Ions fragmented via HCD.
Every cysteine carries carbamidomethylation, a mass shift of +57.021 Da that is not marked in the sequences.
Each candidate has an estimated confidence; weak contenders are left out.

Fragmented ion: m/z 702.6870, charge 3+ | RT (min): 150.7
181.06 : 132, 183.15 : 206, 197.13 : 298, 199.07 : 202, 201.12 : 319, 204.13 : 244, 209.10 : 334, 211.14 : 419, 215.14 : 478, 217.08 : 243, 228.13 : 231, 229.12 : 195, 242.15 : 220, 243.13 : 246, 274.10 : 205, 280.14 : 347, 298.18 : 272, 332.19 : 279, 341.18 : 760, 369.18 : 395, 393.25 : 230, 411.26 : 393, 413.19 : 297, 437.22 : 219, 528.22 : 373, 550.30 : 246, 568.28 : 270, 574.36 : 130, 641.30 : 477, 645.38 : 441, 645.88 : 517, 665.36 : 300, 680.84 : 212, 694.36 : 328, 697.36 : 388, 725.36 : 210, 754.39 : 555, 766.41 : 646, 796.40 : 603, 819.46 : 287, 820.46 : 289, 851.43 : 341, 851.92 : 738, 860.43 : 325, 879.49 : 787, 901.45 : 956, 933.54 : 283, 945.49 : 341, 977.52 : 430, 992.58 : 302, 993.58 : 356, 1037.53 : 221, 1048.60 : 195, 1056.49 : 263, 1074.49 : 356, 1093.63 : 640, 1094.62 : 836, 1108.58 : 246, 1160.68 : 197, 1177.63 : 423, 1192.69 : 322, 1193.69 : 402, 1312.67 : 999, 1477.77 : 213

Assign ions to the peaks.
ion	m/z
y3 +HAW	413.19
y4 +D	528.22
y5 +I	641.30
y6 +L	754.39
y7 +F	901.45
y11	1312.67
y12^2 +H	725.36
y14^2 +AA	796.40
y15^2 +Q	860.43
y17^2 +GL	945.49
b2 +ES	217.08
b3 +G	274.10
y15-H2O^2	851.43
y15-NH3^2	851.92
b2-H2O	199.07
b4-H2O	369.18
b6-H2O	568.28
b9-H2O^2	437.22
b11-H2O	1074.49
int(AAH)	280.14

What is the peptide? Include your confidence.
ESGLQAAHPNSIFLIDHAW
Confidence in the match: 0.99
Other possibilities: -

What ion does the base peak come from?
The identity of the m/z 1312.67 peak is y11: the last 11 residues (PNSIFLIDHAW), charge 1+.

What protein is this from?
Tubulin--tyrosine ligase-like protein 12 (TTLL12, Q14166), residues 106 to 124.

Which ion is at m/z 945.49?
The peak at m/z 945.49 is y17^2: the last 17 residues (GLQAAHPNSIFLIDHAW), charge 2+.